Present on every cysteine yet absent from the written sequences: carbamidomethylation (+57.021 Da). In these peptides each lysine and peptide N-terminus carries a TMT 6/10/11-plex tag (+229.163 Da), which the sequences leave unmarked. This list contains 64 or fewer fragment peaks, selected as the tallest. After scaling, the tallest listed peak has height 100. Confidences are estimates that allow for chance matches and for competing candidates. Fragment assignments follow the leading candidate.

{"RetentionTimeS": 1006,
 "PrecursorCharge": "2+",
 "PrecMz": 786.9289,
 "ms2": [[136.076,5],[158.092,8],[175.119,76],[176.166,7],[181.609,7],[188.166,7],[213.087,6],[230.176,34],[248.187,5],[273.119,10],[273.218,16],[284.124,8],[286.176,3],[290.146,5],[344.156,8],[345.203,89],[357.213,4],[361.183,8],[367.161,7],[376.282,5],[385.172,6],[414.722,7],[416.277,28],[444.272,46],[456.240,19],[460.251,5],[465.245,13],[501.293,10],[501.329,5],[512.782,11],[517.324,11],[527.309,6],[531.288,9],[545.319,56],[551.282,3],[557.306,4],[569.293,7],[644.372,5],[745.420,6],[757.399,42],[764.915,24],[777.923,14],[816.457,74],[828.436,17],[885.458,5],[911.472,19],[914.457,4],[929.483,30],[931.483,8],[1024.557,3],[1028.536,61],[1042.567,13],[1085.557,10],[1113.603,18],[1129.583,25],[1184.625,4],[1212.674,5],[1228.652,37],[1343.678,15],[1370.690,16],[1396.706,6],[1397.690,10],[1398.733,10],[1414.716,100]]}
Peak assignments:
| m/z | ion |
|---|---|
| 158.092 | y1-NH3 |
| 175.119 | y1 |
| 213.087 | internal-PD |
| 273.119 | y2-NH3 |
| 284.124 | internal-PDA |
| 286.176 | internal-ATL |
| 290.146 | y2 |
| 344.156 | y3-NH3 |
| 357.213 | internal-ATLA |
| 361.183 | y3 |
| 385.172 | internal-TPDA |
| 460.251 | y4 |
| 531.288 | y5 |
| 569.293 | internal-PDATLA |
| 644.372 | y6 |
| 745.420 | y7 |
| 757.399 | b5 |
| 777.923 | prec-H2O^2+ |
| 816.457 | y8 |
| 828.436 | b6 |
| 911.472 | b7-H2O |
| 914.457 | y9-NH3 |
| 929.483 | b7 |
| 931.483 | y9 |
| 1024.557 | b8-H2O |
| 1028.536 | y10 |
| 1042.567 | b8 |
| 1113.603 | b9 |
| 1129.583 | y11 |
| 1212.674 | b10 |
| 1228.652 | y12 |
| 1398.733 | b12 |
Sequence: DVTPDATLAVADR
Assignment confidence: high
Chemical formula: C64[13C]4H114N17[15N]O24; Calculated mass: 1571.8358 Da; Precursor mass error: +4.7 ppm; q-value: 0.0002; From protein: Molybdopterin adenylyltransferase (mog, P0AF04); Position in protein: 82-94; Species: Escherichia coli

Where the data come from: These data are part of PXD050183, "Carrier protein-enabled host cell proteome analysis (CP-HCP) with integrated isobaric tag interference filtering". This one is from Escherichia coli. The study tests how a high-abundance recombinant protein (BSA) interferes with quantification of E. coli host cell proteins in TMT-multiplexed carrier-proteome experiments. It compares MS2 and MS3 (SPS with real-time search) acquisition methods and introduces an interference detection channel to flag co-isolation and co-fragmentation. Conditions of this sample: strain: DH5-alpha; material: cell lysate digest; medium: LB broth. The sample was digested using trypsin. Acquisition: HCD on Orbitrap Fusion.